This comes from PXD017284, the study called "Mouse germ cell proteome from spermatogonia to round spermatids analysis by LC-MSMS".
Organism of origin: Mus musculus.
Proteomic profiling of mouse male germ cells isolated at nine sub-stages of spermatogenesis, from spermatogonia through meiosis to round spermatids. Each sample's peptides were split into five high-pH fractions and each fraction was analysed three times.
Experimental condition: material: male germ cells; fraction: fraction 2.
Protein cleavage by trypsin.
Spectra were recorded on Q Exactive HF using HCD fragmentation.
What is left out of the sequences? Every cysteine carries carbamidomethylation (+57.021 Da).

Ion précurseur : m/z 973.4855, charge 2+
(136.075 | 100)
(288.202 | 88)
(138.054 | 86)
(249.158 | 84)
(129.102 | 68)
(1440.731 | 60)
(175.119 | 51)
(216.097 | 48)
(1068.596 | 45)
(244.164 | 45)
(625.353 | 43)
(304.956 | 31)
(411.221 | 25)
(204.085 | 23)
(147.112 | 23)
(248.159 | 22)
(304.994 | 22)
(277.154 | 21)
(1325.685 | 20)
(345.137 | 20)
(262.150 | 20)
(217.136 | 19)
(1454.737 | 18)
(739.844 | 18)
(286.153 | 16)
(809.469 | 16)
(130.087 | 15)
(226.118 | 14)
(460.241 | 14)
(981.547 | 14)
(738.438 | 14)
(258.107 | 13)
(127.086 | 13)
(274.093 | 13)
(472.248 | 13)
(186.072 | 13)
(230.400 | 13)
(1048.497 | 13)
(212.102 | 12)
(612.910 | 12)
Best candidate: YISQEEQSTAALTLYTK, 99%
Explained intensity: 45%; Bonds covered: 11 of 16; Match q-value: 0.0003; Protein match: HAUS augmin-like complex subunit 3 (Haus3, Q8QZX2); Location: 203-219; Protein's organism: Mus musculus
What each peak is:
(136.075 | 100) [imm. Y]
(288.202 | 88) [unknown]
(138.054 | 86) [unknown]
(249.158 | 84) [a(2)]
(129.102 | 68) [y(1)-H2O]
(1440.731 | 60) [unknown]
(175.119 | 51) [unknown]
(216.097 | 48) [unknown]
(1068.596 | 45) [y(10)]
(244.164 | 45) [unknown]
(625.353 | 43) [y(5)]
(304.956 | 31) [unknown]
(411.221 | 25) [y(3)]
(204.085 | 23) [unknown]
(147.112 | 23) [y(1)]
(248.159 | 22) [y(2)]
(304.994 | 22) [unknown]
(277.154 | 21) [b(2)]
(1325.685 | 20) [y(12)]
(345.137 | 20) [internal-SQE]
(262.150 | 20) [unknown]
(217.136 | 19) [unknown]
(1454.737 | 18) [y(13)]
(739.844 | 18) [unknown]
(286.153 | 16) [unknown]
(809.469 | 16) [y(7)]
(130.087 | 15) [y(1)-NH3]
(226.118 | 14) [unknown]
(460.241 | 14) [unknown]
(981.547 | 14) [y(9)]
(738.438 | 14) [y(6)]
(258.107 | 13) [unknown]
(127.086 | 13) [unknown]
(274.093 | 13) [unknown]
(472.248 | 13) [unknown]
(186.072 | 13) [unknown]
(230.400 | 13) [unknown]
(1048.497 | 13) [unknown]
(212.102 | 12) [unknown]
(612.910 | 12) [unknown]